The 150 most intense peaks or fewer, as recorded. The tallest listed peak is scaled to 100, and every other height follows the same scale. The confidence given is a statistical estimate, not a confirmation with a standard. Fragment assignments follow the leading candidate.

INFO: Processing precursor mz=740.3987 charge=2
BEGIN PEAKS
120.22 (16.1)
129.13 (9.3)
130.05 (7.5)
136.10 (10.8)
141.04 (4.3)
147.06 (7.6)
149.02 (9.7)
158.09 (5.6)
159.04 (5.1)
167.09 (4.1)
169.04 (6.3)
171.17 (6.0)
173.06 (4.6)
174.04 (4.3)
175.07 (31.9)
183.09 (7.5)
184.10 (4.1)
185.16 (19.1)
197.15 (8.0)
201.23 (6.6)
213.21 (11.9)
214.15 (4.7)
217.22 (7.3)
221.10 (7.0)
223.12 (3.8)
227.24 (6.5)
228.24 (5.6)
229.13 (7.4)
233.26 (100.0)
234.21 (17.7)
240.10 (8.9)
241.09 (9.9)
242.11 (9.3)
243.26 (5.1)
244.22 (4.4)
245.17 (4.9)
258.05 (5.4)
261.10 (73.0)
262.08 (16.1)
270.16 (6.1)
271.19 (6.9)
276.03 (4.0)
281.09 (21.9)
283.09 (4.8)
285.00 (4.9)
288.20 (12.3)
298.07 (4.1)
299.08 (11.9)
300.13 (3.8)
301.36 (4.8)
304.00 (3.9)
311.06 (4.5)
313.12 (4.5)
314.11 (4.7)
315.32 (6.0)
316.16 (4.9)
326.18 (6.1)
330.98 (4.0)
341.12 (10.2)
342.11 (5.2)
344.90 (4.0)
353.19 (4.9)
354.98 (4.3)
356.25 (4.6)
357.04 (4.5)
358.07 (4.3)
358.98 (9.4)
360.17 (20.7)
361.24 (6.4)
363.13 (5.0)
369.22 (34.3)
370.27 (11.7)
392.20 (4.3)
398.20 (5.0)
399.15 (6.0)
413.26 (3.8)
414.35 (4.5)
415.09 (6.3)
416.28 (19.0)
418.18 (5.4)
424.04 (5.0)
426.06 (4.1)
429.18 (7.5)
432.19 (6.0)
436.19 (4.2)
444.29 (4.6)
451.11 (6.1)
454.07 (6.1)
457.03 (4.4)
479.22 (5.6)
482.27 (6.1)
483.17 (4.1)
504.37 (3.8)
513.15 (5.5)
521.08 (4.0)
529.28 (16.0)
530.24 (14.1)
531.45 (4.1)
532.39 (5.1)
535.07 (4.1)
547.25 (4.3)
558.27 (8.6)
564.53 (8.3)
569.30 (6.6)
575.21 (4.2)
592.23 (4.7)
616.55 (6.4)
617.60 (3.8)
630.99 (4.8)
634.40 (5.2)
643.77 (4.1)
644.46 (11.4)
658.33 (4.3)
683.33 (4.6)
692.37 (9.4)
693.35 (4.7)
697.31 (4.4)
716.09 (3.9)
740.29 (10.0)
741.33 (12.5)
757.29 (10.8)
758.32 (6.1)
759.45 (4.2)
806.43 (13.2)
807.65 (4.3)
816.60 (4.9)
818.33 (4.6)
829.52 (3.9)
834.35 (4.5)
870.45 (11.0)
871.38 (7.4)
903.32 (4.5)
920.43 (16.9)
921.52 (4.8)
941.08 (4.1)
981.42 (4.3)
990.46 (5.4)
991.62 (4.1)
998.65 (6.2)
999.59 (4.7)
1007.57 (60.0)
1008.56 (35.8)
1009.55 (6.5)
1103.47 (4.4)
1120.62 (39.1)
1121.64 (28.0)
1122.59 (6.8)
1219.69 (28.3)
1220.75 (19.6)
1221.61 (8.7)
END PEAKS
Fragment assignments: -
Peptide matches: no confident match

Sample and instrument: Taxonomy: Mus musculus. The study asks how inhibiting Hsp90 in the spinal cord changes mu-opioid receptor signaling and morphine pain relief in mice. For proteomics, spinal cord lysates from mice treated intrathecally with the Hsp90 inhibitor 17-AAG or with vehicle (3 mice each) were compared by label-free quantitative proteomics. Sample details: material: spinal cord lysate; extract: SDS-PAGE gel slice, in-gel trypsin digest. Instrument used: Orbitrap Fusion Lumos. Low-resolution MS/MS; allow 0.5 m/z on fragment masses.